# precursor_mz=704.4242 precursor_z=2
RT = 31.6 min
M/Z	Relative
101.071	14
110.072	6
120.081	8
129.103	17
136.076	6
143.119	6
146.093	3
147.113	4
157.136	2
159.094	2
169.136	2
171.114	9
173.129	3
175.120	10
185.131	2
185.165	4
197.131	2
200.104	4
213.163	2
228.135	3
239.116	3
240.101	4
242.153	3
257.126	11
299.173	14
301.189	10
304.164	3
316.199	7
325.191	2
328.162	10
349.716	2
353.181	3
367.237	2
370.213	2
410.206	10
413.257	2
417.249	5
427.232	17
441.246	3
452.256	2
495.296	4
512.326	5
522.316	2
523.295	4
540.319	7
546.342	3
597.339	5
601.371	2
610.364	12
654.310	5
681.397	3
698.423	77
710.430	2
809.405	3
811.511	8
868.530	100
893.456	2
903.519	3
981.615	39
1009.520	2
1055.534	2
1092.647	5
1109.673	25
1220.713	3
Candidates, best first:
- VAQQIGIPAIIER (high)
Elemental formula: C63H110N18O18 | Precursor mass error: +6.6 ppm | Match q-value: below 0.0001 | Order taken from the database: V1-A2, A9-I10
Matched peaks: 175.12 y1, 304.16 y2, 417.25 y3, 601.37 y5, 698.42 y6, 349.72 y6^2, 811.51 y7, 868.53 y8, 981.62 y9, 1109.67 y10, 171.11 b2, 299.17 b3, 427.23 b4, 540.32 b5, 597.34 b6, 710.43 b7, 512.33 y4-H2O, 681.40 y6-NH3, 1092.65 y10-NH3, 1220.71 y11-NH3, 610.36 y11-H2O^2, 410.21 b4-NH3, 523.30 b5-NH3, 143.12 a2, 157.14 internal-AI-CO, 185.13 internal-AI, 200.10 internal-AQ, 242.15 internal-QI, 257.13 internal-QQ, 328.16 internal-AQQ, 370.21 internal-QQI, 441.25 internal-AQQI, 101.07 immonium Q

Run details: The study's record names Nitratidesulfovibrio vulgaris str. Hildenborough and Methanococcus maripaludis S2. Digestion was done with trypsin. MS2 spectra: HCD, acquired on Orbitrap Exploris 480.